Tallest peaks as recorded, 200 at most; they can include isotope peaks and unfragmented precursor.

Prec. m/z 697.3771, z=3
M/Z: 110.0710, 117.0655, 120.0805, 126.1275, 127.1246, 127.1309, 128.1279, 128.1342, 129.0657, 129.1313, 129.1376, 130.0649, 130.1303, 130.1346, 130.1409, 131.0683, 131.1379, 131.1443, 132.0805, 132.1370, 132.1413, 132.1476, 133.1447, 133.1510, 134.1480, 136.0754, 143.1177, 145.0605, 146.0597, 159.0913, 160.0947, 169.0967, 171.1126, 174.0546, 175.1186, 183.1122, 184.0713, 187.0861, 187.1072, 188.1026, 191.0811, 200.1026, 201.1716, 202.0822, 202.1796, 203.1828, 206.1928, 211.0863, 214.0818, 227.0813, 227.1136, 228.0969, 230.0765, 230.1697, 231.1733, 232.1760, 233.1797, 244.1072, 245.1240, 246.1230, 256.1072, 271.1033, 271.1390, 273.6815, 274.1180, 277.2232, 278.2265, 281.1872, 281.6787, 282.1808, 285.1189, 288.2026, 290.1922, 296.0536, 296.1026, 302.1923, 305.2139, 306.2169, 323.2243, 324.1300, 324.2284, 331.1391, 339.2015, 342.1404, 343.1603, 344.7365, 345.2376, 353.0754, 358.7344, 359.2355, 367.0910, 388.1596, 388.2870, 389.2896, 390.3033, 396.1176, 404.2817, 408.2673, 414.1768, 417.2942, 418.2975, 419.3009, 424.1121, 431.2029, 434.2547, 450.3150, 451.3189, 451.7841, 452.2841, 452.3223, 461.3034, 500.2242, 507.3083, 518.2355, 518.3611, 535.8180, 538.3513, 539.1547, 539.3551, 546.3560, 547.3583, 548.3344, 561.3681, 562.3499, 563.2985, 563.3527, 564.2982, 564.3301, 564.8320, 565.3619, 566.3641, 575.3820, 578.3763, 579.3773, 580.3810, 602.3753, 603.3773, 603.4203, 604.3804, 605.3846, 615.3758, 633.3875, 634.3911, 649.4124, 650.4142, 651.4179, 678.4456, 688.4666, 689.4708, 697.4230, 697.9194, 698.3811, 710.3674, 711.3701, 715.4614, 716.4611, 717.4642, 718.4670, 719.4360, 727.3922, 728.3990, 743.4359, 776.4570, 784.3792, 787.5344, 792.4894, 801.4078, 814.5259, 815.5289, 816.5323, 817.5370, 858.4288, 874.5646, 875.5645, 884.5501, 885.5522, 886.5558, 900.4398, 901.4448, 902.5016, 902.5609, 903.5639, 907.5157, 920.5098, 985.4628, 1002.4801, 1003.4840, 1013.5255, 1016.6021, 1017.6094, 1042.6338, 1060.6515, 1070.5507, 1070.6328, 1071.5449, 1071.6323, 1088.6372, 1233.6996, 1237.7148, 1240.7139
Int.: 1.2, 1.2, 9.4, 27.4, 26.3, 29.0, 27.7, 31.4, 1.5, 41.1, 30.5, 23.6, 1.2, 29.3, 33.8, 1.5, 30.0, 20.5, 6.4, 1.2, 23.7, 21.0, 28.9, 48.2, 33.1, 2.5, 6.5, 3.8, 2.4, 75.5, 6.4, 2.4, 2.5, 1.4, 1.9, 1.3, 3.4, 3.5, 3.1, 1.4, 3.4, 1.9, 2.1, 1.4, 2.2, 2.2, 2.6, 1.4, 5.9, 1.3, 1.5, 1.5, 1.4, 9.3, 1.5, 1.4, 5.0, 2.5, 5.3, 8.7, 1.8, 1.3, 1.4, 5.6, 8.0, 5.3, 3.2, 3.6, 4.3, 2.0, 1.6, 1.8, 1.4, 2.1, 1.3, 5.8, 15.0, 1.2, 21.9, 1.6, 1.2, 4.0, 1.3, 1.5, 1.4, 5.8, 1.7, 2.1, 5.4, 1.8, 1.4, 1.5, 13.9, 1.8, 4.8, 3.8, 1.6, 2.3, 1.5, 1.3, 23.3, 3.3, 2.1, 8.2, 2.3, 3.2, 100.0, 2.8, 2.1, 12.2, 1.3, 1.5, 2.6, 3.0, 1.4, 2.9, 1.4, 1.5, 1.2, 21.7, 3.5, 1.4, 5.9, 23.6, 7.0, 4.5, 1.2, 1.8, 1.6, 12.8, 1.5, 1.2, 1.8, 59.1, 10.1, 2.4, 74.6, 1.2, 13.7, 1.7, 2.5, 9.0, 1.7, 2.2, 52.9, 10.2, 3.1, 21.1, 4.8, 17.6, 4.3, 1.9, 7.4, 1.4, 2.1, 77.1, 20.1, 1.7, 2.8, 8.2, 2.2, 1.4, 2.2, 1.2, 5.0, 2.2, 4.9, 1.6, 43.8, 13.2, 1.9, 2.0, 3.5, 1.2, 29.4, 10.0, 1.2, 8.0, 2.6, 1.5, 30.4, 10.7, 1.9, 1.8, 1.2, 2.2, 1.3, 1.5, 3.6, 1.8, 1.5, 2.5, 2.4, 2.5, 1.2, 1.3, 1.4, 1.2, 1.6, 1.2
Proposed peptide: (tmtpro)-LQGIVSWGSGC(triox)AQK(tmtpro), 90%
Modified residues: a TMTpro tag on the N-terminus, trioxidation on C11 and a TMTpro tag on K14
Mass error: -1.4 ppm
Intensity explained: 79%
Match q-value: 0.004
Taxon: Bos taurus
Observed mass: 2089.109 Da
Annotated peaks:
451.3189 y1+
579.3773 y2+
290.1922 y2++
650.4142 y3+
801.4078 y4+
858.4288 y5+
1002.4801 y7+
418.2975 b1+
546.3560 b2+
603.3773 b3+
716.4611 b4+
815.5289 b5+
902.5609 b6+
1088.6372 b7+
561.3681 y2-H2O+
562.3499 y2-NH3+
281.6787 y2-NH3++
633.3875 y3-NH3+
784.3792 y4-NH3+
985.4628 y7-NH3+
884.5501 b6-H2O+
1070.6328 b7-H2O+
390.3033 a1+
518.3611 a2+
575.3820 a3+
688.4666 a4+
787.5344 a5+
874.5646 a6+
1060.6515 a7+
117.0655 internal-GS-CO
143.1177 internal-GI-CO
145.0605 internal-GS
169.0967 internal-VS-H2O
171.1126 internal-GI
184.0713 internal-GSG-H2O
187.1072 internal-VS
200.1026 internal-AQ
202.0822 internal-GSG
244.1072 internal-WG
246.1230 internal-SW-CO
256.1072 internal-SW-H2O
274.1180 internal-SW
296.0536 internal-SGC(triox)
331.1391 internal-SWG
353.0754 internal-GSGC(triox)
367.0910 internal-SGC(triox)A
388.1596 internal-WGSG
159.0913 immonium W
305.2139 intact tag
126.1275 reporter ion
127.1246 reporter ion
127.1309 reporter ion
128.1279 reporter ion
128.1342 reporter ion
129.1313 reporter ion
129.1376 reporter ion
130.1303 reporter ion
130.1346 reporter ion
130.1409 reporter ion
131.1379 reporter ion
131.1443 reporter ion
132.1370 reporter ion
132.1413 reporter ion
132.1476 reporter ion
133.1447 reporter ion
133.1510 reporter ion
134.1480 reporter ion
160.0947 immonium W M+1
282.1808 y2-NH3++ M+1
306.2169 intact tag M+1
419.3009 b1+ M+1
452.3223 y1+ M+1
547.3583 b2+ M+1
563.3527 y2-NH3+ M+1
580.3810 y2+ M+1
604.3804 b3+ M+1
605.3846 b3+ M+2
634.3911 y3-NH3+ M+1
651.4179 y3+ M+1
689.4708 a4+ M+1
717.4642 b4+ M+1
718.4670 b4+ M+2
816.5323 b5+ M+1
817.5370 b5+ M+2
875.5645 a6+ M+1
885.5522 b6-H2O+ M+1
886.5558 b6-H2O+ M+2
903.5639 b6+ M+1
1003.4840 y7+ M+1
1071.6323 b7-H2O+ M+1

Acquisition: organism=Homo sapiens. The protease here was trypsin. How were the spectra acquired? On Orbitrap Exploris 480, using HCD.